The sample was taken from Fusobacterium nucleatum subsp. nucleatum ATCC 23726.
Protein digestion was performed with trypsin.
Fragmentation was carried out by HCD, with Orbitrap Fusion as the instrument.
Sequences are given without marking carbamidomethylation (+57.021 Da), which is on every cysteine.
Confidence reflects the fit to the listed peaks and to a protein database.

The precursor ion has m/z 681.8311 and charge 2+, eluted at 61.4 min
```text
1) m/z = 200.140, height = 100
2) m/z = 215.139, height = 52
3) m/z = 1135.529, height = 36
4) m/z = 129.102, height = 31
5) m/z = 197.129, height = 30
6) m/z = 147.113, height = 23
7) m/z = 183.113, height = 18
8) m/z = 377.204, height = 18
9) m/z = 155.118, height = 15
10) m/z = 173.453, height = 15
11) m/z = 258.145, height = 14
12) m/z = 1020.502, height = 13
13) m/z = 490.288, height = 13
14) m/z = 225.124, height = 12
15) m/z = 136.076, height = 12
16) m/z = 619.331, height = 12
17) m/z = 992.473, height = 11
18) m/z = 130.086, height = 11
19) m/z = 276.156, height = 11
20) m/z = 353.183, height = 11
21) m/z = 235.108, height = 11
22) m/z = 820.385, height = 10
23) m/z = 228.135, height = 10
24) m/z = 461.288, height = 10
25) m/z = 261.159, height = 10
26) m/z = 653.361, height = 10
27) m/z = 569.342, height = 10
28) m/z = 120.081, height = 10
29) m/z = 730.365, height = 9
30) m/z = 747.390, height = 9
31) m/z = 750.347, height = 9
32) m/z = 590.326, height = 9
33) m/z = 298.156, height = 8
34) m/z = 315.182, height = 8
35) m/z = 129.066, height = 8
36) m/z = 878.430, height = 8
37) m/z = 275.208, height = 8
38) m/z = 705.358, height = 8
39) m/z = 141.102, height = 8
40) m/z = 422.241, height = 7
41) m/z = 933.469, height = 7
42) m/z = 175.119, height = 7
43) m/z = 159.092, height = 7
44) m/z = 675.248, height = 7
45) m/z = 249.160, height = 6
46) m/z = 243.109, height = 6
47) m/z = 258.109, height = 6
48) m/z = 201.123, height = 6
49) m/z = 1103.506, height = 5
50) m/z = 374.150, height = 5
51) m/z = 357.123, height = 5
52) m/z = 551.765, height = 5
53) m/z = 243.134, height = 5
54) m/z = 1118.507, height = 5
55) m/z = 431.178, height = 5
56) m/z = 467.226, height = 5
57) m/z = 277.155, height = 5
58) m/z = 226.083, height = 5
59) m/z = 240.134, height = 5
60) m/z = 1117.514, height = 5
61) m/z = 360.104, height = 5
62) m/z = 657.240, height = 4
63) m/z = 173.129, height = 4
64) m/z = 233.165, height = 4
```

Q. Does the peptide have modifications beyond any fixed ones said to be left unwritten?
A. No.

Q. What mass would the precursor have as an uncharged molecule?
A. The calculation (m/z − 1.00728) × 2 returns 1361.648 Da.

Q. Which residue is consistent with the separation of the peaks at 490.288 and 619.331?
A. Delta = 129.043; match: glutamate (E) (residue mass 129.043).

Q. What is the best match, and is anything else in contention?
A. EIQNMQELTEK 99%

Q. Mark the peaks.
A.
m/z 129.102: y1-H2O
m/z 130.086: y1-NH3
m/z 147.113: y1
m/z 215.139: a2
m/z 225.124: b2-H2O
m/z 243.134: b2
m/z 258.145: y2-H2O
m/z 276.156: y2
m/z 353.183: b3-H2O
m/z 374.150: internal QNM
m/z 377.204: y3
m/z 467.226: b4-H2O
m/z 490.288: y4
m/z 551.765: y9-H2O++
m/z 619.331: y5
m/z 730.365: y6-NH3
m/z 747.390: y6
m/z 878.430: y7
m/z 992.473: y8
m/z 1103.506: y9-NH3
Probably mixed in: NINSLDDEWKK, 2+, precursor 681.34. Ions: b2 228.135, y2 275.208, y3 461.288, y5 705.358, y6 820.385, y7 933.469, y8 1020.502